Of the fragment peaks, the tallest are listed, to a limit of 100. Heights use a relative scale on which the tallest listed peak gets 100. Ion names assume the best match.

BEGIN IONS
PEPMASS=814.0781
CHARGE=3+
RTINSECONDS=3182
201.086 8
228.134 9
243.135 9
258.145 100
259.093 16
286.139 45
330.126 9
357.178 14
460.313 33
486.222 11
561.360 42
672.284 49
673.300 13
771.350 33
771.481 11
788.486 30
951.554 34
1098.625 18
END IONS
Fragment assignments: y4 460.313; y5 +T 561.360; y7 +NI 788.486; y8 +Y 951.554; y9 +F 1098.625; b2 +(+57.02)-DL 286.139; b3 +A 357.178; b4 +E 486.222; b6 +EG 672.284; b7 +V 771.350; a2 258.145; internal AE 201.086; internal NI 228.134; internal LE 243.135; internal EE 259.093
Assignment: (+57.02)-DLAEEGVLEEAEFYNITSLIK (fair); alternatively D(+57.02)LAEEGVLEEAEFYNITSLIK (speculative)
The doubt is over which residue is modified.
Neutral mass: 2439.212 Da

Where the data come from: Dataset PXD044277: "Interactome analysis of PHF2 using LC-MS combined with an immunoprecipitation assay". The sample originates from Homo sapiens. The sample: strain: HepG2; material: cells; genotype: overexpression of Flag/SBP-tagged PHF2; extract: anti-Flag affinity pull-down; treatment: bait: Flag/SBP-PHF2. Enzyme: trypsin. Recorded with HCD fragmentation (instrument: Q Exactive).